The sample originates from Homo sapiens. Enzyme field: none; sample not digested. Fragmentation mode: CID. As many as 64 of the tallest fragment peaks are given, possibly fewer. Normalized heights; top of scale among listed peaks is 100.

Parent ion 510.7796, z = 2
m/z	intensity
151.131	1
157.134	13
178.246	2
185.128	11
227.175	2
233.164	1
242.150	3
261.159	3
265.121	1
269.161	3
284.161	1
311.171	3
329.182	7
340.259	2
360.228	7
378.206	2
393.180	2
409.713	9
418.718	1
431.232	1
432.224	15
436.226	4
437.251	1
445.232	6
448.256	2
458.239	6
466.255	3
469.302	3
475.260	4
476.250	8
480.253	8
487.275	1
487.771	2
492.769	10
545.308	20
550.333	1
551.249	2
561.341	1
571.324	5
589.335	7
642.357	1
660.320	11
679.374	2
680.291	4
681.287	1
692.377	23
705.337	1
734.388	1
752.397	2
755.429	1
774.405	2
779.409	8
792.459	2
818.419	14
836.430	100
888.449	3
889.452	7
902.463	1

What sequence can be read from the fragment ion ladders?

The precursor, m/z 510.7796 with charge state 2+, has neutral mass 1019.545 Da.

y fragments, read from the C-terminus, starting with one water and one proton (19.018):
y2 269.161: +250.143 = possibly H + L/I
y3 432.224: +163.063 = Y
y4 545.308: +113.084 = L/I
y5 692.377: +147.069 = F
y6 779.409: +87.032 = S
y7 836.430: +57.021 = G
Taking the last y ion from MH+ leaves 184.12 = possibly A + L/I

b series, N-terminal residue first, counted from a proton (1.007):
b2 185.128: +184.121 = possibly A + L/I
b3 242.150: +57.022 = G
b4 329.182: +87.032 = S
b5 476.250: +147.068 = F
b6 589.335: +113.085 = L/I
b7 752.397: +163.062 = Y
b8 889.452: +137.055 = H
(MH+ - H2O) less the final b ion: 113.09 = L/I

What the steps support is [gap 184.121]GSFLYHL; they leave the rest open. Read L as L or I.

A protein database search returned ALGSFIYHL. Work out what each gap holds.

- AL: calculated 184.121, observed 184.121
The whole peptide comes to 1019.544 Da, against 1019.545 measured.

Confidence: very high
Fragment annotation: {"y2+": 269.161, "y3+": 432.224, "y4+": 545.308, "y5+": 692.377, "y6+": 779.409, "y7+": 836.430, "y7++": 418.718, "y8++": 475.260, "b2+": 185.128, "b3+": 242.150, "b4+": 329.182, "b5+": 476.250, "b6+": 589.335, "b7+": 752.397, "b8+": 889.452, "b8++": 445.232, "y7-H2O+": 818.419, "y7-H2O++": 409.713, "y8-H2O++": 466.255, "b4-H2O+": 311.171, "b5-H2O+": 458.239, "b6-H2O+": 571.324, "b7-H2O+": 734.388, "b8-H2O++": 436.226, "a2+": 157.134, "a5+": 448.256, "a6+": 561.341, "int FI-CO": 233.164, "int FI": 261.159}
Apparently also in the isolation window: ILLEGTM[Oxidation]NL [z=2] - b2+ 227.175, b3+ 340.259, y3+ 393.180, b4+ 469.302, y5+ 551.249, y6+ 680.291, b7+ 774.405, b8+ 888.449